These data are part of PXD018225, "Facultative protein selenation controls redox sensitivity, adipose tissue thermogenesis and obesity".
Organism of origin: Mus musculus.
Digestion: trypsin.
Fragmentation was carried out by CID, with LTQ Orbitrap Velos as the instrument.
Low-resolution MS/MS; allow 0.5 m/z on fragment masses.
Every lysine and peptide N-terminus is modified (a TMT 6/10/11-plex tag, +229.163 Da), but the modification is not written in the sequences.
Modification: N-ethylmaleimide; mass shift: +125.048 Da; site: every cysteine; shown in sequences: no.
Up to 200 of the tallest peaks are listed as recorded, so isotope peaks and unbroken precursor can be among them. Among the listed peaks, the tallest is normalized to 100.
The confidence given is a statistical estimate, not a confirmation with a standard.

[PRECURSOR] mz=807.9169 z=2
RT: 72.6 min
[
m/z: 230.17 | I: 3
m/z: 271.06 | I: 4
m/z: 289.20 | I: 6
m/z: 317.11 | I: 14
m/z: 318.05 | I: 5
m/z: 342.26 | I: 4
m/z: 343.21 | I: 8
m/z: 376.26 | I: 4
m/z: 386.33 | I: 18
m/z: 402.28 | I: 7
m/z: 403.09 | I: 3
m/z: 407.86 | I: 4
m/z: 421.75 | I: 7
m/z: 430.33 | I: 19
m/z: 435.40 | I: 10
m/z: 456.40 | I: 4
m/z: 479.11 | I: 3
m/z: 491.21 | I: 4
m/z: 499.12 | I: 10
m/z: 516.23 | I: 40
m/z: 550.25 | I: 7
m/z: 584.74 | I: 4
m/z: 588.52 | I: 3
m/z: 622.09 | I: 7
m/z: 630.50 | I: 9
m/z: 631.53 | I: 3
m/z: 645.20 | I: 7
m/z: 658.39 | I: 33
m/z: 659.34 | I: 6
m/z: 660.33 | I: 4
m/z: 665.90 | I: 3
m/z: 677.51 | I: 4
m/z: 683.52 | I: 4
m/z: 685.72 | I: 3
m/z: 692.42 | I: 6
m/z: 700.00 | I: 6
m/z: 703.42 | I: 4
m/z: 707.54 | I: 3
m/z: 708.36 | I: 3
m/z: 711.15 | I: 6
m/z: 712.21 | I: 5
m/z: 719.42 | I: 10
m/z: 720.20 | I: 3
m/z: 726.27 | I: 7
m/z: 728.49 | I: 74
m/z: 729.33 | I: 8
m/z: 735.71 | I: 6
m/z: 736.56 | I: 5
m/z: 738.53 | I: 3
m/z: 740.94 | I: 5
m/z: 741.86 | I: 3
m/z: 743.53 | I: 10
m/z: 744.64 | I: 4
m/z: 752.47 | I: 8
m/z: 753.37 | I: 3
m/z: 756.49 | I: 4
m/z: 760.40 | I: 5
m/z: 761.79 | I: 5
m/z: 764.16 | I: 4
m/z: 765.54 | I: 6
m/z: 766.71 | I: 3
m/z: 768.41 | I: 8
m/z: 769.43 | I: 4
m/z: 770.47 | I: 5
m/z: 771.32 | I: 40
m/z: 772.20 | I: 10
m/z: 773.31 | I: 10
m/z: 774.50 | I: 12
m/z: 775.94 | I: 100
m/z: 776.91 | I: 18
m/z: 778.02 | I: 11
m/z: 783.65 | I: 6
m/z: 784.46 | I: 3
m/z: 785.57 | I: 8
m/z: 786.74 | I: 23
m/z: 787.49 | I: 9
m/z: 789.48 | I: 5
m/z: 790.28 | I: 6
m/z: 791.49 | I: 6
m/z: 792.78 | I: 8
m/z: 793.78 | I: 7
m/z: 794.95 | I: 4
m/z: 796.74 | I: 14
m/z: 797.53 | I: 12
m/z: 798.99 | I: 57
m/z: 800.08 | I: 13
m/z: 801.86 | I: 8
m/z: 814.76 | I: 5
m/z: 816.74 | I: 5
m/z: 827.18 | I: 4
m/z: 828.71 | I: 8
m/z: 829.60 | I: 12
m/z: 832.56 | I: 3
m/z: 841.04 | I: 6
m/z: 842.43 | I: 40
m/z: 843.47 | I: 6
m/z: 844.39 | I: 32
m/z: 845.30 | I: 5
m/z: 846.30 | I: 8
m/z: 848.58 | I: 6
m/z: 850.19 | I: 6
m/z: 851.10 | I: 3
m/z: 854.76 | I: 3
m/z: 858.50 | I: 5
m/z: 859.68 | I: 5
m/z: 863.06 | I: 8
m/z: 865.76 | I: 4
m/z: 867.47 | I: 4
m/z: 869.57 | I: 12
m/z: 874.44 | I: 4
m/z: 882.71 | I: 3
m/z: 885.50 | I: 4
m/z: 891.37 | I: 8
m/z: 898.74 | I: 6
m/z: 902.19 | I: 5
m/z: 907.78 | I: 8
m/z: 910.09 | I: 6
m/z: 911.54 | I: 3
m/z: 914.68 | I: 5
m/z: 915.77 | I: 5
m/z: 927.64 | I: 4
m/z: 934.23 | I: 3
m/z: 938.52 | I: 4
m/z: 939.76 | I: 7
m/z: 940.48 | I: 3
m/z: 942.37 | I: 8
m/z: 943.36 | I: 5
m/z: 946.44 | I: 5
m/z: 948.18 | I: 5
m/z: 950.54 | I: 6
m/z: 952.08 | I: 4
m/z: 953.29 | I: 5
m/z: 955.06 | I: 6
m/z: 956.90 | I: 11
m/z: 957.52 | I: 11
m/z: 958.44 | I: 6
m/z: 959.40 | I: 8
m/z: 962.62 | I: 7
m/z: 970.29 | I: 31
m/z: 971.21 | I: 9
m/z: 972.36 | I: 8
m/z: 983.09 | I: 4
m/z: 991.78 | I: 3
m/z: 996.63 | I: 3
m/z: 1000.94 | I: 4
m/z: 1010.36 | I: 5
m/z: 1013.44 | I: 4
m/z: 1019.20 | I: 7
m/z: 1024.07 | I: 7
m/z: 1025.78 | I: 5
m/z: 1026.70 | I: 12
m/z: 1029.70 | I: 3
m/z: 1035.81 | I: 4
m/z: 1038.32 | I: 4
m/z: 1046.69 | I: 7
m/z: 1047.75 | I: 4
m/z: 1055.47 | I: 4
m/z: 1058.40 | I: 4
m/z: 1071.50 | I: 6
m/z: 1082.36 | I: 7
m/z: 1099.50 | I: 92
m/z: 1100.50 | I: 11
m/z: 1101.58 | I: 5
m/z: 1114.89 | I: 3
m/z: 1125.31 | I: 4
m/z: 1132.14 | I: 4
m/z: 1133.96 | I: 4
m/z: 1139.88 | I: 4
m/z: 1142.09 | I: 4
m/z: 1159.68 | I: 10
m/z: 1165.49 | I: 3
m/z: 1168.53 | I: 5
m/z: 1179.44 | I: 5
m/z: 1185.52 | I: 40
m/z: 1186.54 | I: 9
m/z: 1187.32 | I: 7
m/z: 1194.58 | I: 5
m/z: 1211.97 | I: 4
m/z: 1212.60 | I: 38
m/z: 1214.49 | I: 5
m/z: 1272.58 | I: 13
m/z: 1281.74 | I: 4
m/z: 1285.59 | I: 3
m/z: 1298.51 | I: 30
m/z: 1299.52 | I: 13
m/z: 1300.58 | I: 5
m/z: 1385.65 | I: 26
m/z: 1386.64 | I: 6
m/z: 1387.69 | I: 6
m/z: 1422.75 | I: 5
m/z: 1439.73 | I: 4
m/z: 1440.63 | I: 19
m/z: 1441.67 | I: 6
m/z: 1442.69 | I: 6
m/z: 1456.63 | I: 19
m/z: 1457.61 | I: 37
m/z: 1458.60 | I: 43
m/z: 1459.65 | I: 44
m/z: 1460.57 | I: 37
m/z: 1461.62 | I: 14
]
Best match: SLCLAQEICR 0.99
Chemical formula: C66[13C]4H116N17[15N]O21S2
Theoretical neutral mass: 1613.8108 Da
Bonds covered: 9 of 9
From protein: Malonate--CoA ligase ACSF3, mitochondrial (Acsf3, Q3URE1)
Taxon: Mus musculus
Measured neutral mass: 1613.819 Da
Interpreted peaks:
  289.20 a1
  317.11 b1
  402.28 a2
  430.33 b2
  499.12 y3-NH3
  516.23 y3
  645.20 y4
  658.39 b3
  659.34 b3 iso1
  771.32 b4
  772.20 b4 iso1
  773.31 y5
  798.99 parent-H2O 2+
  842.43 b5
  843.47 b5 iso1
  844.39 y6
  845.30 y6 iso1
  957.52 y7
  958.44 y7 iso1
  1099.50 b7
  1100.50 b7 iso1
  1185.52 y8
  1186.54 y8 iso1
  1194.58 b8-H2O
  1212.60 b8
  1298.51 y9
  1299.52 y9 iso1
  1440.63 b9
  1441.67 b9 iso1